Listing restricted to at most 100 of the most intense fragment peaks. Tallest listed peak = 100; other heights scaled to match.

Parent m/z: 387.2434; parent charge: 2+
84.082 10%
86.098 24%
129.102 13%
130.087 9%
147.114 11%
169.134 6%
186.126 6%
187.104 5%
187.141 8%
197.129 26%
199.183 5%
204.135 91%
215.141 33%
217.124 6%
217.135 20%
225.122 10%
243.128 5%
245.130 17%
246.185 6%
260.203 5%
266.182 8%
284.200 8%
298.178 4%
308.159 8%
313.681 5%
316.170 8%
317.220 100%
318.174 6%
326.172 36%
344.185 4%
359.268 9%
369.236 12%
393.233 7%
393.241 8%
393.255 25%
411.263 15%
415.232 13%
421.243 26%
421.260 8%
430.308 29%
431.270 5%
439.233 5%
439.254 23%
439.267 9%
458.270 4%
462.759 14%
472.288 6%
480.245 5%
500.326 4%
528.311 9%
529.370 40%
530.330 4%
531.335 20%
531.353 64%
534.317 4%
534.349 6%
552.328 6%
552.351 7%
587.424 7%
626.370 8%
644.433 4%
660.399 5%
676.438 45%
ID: ELTLLGK
Assignment confidence: 0.90
Calculated monoisotopic mass: 772.4695 Da; Precursor mass error: +3.6 ppm; Intensity explained: 51%; Cleavages seen: 6 of 6; Measured neutral mass: 772.472 Da
Ions assigned:
84.082 imm. K-NH3
86.098 imm. L/I
129.102 y1-H2O
130.087 y1-NH3
147.114 y1
186.126 y2-H2O
204.135 y2
215.141 a2
225.122 b2-H2O
266.182 y5++
284.200 int(LLG)
317.220 y3
326.172 b3-H2O
344.185 b3
430.308 y4
439.254 b4-H2O
531.353 y5
552.328 b5-H2O
644.433 y6

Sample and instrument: The biological material was derived from Homo sapiens. Conditions of this sample: material: induced pluripotent stem cells; strain: 32R1-P32. The peptides result from digestion with trypsin. Spectra were acquired on TripleTOF 5600.